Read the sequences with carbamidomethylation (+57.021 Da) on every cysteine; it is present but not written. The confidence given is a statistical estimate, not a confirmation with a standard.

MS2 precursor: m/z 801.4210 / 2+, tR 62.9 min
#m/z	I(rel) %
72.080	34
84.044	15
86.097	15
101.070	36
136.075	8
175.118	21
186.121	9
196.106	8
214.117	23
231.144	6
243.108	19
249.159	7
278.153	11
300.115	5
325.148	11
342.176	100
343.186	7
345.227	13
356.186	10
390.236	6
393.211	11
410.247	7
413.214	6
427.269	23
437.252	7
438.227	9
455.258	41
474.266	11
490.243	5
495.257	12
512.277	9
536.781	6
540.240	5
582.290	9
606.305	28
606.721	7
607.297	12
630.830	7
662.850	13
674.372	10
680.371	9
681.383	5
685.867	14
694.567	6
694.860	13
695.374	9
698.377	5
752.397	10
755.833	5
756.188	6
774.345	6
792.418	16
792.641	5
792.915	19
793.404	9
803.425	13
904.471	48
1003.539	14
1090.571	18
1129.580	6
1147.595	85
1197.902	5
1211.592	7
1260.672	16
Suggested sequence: VNQIGSVTESIEAVR
How sure: 0.90
Modified residues: none; Chemical formula: C67H116N20O25; Error: -9.1 ppm; Share of listed intensity explained: 75%; Backbone bonds with an ion: 11 of 14; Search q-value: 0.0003; Measured neutral mass: 1600.827 Da; Stretches of unproven order: V1-N2, S10-I11, A13-V14
Assignments: 72.080: Imm-V; 84.044: Imm-E-H2O; 86.097: Imm-L/I; 101.070: Imm-Q; 175.118: y1; 186.121: a2; 196.106: b2-H2O; 214.117: b2; 243.108: internal NQ; 325.148: b3-NH3; 342.176: b3; 345.227: y3; 393.211: y7-H2O^2; 413.214: internal NQIG; 437.252: b4-H2O; 438.227: b4-NH3; 455.258: b4; 474.266: y4; 495.257: b5-NH3; 512.277: b5; 536.781: y10-H2O^2; 582.290: b6-NH3; 674.372: y6; 680.371: b7-H2O; 685.867: y13-H2O^2; 694.860: y13^2; 698.377: b7; 792.418: precursor-H2O^2; 792.915: precursor-NH3^2; 803.425: y7; 904.471: y8; 1003.539: y9; 1090.571: y10; 1129.580: y11-H2O; 1147.595: y11; 1260.672: y12

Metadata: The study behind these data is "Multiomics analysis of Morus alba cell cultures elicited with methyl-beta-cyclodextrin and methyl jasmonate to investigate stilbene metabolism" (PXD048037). Source organism: Morus alba. Conditions of this sample: material: suspension culture cells; extract: total protein, phenol extraction, tryptic digest. The peptides come from proteins digested with trypsin. Instrument = 6550 iFunnel Q-TOF LC/MS; fragmentation = CID.